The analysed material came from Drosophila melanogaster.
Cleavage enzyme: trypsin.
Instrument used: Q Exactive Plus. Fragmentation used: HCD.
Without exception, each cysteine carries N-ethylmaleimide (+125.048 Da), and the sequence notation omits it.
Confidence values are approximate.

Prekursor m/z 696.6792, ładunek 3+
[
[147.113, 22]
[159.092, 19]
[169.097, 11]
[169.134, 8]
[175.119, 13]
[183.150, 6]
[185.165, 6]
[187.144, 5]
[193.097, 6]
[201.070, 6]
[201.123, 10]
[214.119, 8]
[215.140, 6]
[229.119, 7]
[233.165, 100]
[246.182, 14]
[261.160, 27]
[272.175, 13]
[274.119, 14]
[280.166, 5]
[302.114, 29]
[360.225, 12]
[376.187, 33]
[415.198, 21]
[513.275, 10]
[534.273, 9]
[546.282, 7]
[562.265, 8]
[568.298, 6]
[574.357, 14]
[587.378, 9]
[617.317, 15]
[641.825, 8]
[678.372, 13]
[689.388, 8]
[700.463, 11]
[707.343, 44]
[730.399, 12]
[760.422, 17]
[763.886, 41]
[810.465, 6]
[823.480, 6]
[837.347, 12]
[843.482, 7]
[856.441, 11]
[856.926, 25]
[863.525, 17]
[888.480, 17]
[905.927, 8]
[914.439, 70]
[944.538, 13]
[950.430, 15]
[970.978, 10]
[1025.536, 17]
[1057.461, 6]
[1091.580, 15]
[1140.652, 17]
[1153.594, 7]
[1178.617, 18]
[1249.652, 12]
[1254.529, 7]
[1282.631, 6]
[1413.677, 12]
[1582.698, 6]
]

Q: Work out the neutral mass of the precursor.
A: 2087.016 Da, where the mass equals 3 times (m/z − 1.00728).

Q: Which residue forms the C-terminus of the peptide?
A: Lysine (K)

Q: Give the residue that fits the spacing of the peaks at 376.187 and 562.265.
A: Peak-to-peak difference 186.078; matches tryptophan (W), residue mass 186.079.

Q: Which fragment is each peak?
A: y1 (147.113) | y2 (246.182) | y3 (360.225) | y5 (574.357) | y6 (689.388) | y7 (760.422) | y8 (888.480) | y9 (1025.536) | y9^2+ (513.275) | y10 (1153.594) | y11 (1282.631) | y11^2+ (641.825) | y12 (1413.677) | y12^2+ (707.343) | y13^2+ (763.886) | y14^2+ (856.926) | y15^2+ (914.439) | y16^2+ (970.978) | b2 (261.160) | b3 (376.187) | b4 (562.265) | y10-H2O^2+ (568.298) | y15-NH3^2+ (905.927) | a2 (233.165) | a4 (534.273) | int(TL-CO) (187.144) | int(LD-CO) (201.123) | int(NV) (214.119) | int(TL) (215.140) | int(LD) (229.119) | int(DW-CO) (274.119) | int(DW) (302.114) | int(LDW) (415.198) | Imm-W (159.092)

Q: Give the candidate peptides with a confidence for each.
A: FLDWIMEQHQADTLNVK
Match confidence: near certain
Probable co-eluting peptide: KM(+15.99)DPEGYIPVTLIASFHR/3 at m/z 697.36, with y1 (175.119) | y4 (546.282) | y5 (617.317) | y6 (730.399) | b7 (837.347) | y7 (843.482) | y8 (944.538) | b8 (950.430) | y10 (1140.652)